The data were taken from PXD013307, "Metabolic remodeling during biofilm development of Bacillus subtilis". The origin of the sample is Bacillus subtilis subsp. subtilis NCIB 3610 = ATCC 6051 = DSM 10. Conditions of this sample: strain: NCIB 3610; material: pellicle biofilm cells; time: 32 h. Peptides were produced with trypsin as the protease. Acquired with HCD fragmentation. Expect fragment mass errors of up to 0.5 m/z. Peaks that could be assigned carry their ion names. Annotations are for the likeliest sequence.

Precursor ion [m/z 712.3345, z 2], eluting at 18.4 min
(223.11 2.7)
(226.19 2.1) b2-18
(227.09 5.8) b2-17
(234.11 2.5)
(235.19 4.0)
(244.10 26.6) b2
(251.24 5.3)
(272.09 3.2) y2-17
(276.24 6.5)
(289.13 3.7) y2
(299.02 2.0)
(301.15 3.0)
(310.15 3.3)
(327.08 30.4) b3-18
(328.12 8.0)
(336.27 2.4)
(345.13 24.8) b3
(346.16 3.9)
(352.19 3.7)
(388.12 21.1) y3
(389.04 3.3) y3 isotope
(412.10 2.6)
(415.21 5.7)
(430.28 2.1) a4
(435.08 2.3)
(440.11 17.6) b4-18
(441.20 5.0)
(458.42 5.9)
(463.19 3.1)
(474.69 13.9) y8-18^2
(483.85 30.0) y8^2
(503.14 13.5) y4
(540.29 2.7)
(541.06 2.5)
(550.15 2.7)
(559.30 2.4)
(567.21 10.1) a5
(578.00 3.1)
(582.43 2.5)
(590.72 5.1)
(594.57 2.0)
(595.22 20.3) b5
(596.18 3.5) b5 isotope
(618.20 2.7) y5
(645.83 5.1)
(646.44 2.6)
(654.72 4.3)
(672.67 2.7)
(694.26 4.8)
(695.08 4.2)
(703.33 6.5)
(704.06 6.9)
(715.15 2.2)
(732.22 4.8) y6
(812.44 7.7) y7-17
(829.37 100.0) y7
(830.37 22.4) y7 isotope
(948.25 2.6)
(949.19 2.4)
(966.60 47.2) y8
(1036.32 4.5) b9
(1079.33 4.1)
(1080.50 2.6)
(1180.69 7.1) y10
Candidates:
- DQTIHPNDDVNR: 0.99
Mods: none; Error: +4.0 ppm; Matched intensity: 75%; Bond coverage: 9 of 11; Protein: Fumarate hydratase class II (fumC, P07343); Protein positions: 123-134